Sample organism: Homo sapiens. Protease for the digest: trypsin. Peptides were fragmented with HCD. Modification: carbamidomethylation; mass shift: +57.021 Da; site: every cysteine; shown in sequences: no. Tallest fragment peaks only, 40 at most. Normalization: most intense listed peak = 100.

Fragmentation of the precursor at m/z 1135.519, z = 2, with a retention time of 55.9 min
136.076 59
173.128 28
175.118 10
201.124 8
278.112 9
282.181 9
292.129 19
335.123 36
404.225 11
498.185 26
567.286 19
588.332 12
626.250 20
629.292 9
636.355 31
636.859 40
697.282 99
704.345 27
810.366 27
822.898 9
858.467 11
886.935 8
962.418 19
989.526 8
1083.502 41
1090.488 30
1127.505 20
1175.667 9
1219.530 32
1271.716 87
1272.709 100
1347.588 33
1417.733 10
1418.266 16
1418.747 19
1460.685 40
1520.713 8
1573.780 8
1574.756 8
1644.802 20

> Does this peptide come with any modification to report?
Yes, it carries acetylation on the N-terminus.

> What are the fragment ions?
175.12 [y1 +R], 404.23 [y3 +QT], 567.29 [y4 +Y], 704.35 [y5 +H], 1090.49 [y8 +QEE], 1219.53 [y9 +E], 1347.59 [y10 +Q], 1460.69 [y11 +L], 1644.80 [y13 +AL], 822.90 [y13 2+], 886.94 [y14 2+ +Q], 335.12 [b2 +(ac)-EY], 498.19 [b3 +Y], 626.25 [b4 +Q], 697.28 [b5 +A], 810.37 [b6 +L], 292.13 [internal YQ], 136.08 [imm Y]

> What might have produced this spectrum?
(ac)-EYYQALLQEQEEHYQTR
Confidence: 0.99
Other candidates: none

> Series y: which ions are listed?
y1, y3, y4, y5, y8, y9, y10, y11, y13 and y14.

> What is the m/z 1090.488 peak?
Ion: y8. m/z: 1090.488. Corresponds to the last 8 residues (QEEHYQTR), charge 1+.

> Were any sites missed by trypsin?
Missed cleavages: none.

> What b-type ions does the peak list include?
b2, b3, b4, b5 and b6.